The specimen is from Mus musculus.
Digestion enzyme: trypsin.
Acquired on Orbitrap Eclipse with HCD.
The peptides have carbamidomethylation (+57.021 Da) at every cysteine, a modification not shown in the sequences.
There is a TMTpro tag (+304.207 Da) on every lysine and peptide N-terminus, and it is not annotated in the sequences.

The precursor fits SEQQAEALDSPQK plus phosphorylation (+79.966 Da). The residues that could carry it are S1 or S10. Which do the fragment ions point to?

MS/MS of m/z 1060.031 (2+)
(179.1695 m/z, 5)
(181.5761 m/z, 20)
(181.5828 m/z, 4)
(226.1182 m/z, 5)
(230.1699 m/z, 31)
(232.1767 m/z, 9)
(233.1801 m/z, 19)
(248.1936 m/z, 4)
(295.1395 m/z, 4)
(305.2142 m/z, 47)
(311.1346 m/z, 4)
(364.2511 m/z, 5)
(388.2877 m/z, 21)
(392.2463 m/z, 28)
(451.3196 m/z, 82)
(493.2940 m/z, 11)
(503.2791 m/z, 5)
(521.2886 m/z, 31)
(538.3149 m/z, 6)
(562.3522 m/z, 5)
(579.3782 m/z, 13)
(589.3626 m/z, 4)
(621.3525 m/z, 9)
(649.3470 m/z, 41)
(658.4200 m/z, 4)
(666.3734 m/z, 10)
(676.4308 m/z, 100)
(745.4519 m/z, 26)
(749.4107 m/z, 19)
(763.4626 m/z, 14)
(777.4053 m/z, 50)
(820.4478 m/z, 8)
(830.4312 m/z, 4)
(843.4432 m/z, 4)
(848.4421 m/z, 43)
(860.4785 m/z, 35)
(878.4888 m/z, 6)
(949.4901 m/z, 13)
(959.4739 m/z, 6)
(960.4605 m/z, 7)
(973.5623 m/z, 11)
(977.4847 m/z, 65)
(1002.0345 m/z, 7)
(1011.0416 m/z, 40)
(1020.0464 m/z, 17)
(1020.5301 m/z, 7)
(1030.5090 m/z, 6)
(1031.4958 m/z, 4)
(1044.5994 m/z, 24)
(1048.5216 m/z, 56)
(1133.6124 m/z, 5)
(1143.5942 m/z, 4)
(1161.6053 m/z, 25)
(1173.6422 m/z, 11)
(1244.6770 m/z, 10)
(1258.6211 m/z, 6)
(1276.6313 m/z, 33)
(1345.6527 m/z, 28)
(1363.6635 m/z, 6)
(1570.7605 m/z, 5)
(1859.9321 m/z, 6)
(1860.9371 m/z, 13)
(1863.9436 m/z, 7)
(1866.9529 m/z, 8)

Result: site S10, SEQQAEALDS(+79.97)PQK. When tested against b4 at 777.4053, b6 at 977.4847 and b7 at 1048.5216, the placement at S10 holds and the placement at S1 does not.

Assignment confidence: 0.99
Peak labels: 226.1182 is internal-PQ | 305.2142 is whole tag | 364.2511 is a1 | 392.2463 is b1 | 451.3196 is y1 | 493.2940 is a2 | 503.2791 is b2-H2O | 521.2886 is b2 | 562.3522 is y2-NH3 | 579.3782 is y2 | 621.3525 is a3 | 649.3470 is b3 | 658.4200 is y3-H2O | 676.4308 is y3 | 745.4519 is y4-H3PO4 | 749.4107 is a4 | 777.4053 is b4 | 820.4478 is a5 | 830.4312 is b5-H2O | 848.4421 is b5 | 860.4785 is y5-H3PO4 | 949.4901 is a6 | 959.4739 is b6-H2O | 960.4605 is b6-NH3 | 973.5623 is y6-H3PO4 | 977.4847 is b6 | 1011.0416 is precursor-H3PO4^2 | 1020.5301 is a7 | 1030.5090 is b7-H2O | 1031.4958 is b7-NH3 | 1044.5994 is y7-H3PO4 | 1048.5216 is b7 | 1133.6124 is a8 | 1143.5942 is b8-H2O | 1161.6053 is b8 | 1173.6422 is y8-H3PO4 | 1244.6770 is y9-H3PO4 | 1258.6211 is b9-H2O | 1276.6313 is b9 | 1345.6527 is b10-H3PO4 | 1570.7605 is b12-H3PO4